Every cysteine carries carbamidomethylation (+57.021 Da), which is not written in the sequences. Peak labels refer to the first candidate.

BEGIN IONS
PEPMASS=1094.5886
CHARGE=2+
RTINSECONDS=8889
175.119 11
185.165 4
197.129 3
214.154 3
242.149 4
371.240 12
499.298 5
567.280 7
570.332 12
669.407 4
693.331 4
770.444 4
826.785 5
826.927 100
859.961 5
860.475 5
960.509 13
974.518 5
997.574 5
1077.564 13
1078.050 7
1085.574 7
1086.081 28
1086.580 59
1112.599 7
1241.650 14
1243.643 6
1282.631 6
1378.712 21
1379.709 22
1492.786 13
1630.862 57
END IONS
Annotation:
1086.58 prec-NH3++ 13C
1086.08 prec-NH3++
1379.71 y13 13C
1378.71 y13
1241.65 y12
570.33 y6
175.12 y1
567.28 b6-NH3
1085.57 prec-H2O++
1112.60 y11
859.96 y17++
997.57 y10
499.30 y5
770.44 y8
242.15 b2
669.41 y7
214.15 a2
Best match: QLLDGGLLHEDVQTVAGPGLR - 0.99
Calculated monoisotopic mass: 2187.1648 Da
Matched intensity: 46%
Bond coverage: 11 of 20
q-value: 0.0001
Protein match: Phosphogluconate dehydratase (edd, P31961)
Location: 359-379

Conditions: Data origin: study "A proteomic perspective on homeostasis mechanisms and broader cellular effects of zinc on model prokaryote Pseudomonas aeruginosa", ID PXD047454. The sample derives from Pseudomonas aeruginosa PAO1. Proteomic study of how zinc availability affects Pseudomonas aeruginosa, comparing cultures grown in M9 minimal medium with or without 14.2 µM added Zn2+. Strain MPAO1 and a cntM knockout unable to make the zinc-complexing metabolite pseudopaline were used, with biological triplicates analysed by both DDA and DIA. Proteolytic enzyme: trypsin. For these measurements the instrument was Q Exactive.